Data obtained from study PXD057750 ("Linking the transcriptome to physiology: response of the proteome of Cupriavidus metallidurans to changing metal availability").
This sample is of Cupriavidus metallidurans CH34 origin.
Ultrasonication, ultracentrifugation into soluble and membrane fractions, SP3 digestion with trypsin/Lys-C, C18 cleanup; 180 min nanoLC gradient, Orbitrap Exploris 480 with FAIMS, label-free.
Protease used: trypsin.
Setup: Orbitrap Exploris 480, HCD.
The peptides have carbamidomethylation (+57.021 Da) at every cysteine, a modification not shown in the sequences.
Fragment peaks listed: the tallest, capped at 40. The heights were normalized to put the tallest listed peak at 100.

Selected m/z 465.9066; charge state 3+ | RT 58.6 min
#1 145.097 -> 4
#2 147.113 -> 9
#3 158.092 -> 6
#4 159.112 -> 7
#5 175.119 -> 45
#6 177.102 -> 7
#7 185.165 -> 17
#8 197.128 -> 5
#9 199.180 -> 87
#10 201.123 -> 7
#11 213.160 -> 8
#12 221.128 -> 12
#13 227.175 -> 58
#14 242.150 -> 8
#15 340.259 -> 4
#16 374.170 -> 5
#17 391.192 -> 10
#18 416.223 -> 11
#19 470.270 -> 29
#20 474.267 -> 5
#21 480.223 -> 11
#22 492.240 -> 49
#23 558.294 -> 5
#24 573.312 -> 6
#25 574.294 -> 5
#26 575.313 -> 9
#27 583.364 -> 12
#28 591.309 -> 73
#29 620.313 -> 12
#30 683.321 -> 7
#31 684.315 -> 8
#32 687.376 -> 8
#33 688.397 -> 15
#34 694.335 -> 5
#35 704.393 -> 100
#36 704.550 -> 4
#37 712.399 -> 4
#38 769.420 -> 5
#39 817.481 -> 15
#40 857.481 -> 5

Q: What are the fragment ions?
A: 175.12 -> y1 +R, 480.22 -> y4 +GM[Oxidation]T, 684.32 -> y6 +GF, 620.31 -> y11 2+, 470.27 -> b4, 583.36 -> b5 +L, 712.40 -> b6 +E, 769.42 -> b7 +G, 158.09 -> y1-NH3, 416.22 -> y4-CH4SO

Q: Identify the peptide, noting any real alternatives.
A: RVVDLEGFGM[Oxidation]TR
Confidence: secure